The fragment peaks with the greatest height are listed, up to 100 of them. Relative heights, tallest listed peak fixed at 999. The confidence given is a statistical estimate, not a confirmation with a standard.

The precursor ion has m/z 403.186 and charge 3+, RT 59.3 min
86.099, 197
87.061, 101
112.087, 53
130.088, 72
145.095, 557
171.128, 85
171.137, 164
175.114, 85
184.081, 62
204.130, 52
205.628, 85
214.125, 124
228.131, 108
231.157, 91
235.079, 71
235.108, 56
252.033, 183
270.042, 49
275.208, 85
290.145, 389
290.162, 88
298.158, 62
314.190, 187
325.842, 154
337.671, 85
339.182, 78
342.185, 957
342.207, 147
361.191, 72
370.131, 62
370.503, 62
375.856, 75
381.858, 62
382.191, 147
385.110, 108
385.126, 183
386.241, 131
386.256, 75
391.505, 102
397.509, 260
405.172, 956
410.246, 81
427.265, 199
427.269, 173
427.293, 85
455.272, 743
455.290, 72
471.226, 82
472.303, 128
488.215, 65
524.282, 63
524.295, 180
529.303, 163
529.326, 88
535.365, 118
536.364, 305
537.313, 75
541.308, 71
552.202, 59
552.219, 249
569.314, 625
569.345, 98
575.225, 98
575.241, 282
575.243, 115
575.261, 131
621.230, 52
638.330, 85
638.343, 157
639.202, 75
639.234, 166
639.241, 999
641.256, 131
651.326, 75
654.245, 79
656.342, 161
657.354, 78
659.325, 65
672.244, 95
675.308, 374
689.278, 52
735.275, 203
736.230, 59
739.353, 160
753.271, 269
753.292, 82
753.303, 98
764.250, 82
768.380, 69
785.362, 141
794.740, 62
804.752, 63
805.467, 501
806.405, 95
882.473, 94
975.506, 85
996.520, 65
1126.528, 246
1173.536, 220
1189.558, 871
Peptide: RGQINSM(+15.99)DDR [0.99]
PTMs: oxidation on M7; Molecular formula: C45H78N18O19S; Calculated mass: 1206.5411 Da; Protein match: Elongation factor G (fusA, P56002); Neutral mass: 1206.536 Da; Residues whose order the peaks leave open: R1-Q3, D9-R10
Annotation: y(5) (639.241); b(3) (342.185); y(3) (405.172); b(4) (455.272); b(5) (569.314); y(2) (290.145); y(5)-CH4SO (575.241); p-NH3(3+) (397.509); y(6)-H2O (735.275); Imm-L/I (86.099); a(3) (314.190); b(6) (656.342); b(6)-H2O (638.343); b(7)-H2O (785.362); y(6) (753.292); y(4) (552.202); Imm-R-NH3 (112.087); y(5)-H2O (621.230)

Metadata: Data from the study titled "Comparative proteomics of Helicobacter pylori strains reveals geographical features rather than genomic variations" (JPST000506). The sample: organism: Helicobacter pylori. Proteins were cut into peptides with trypsin.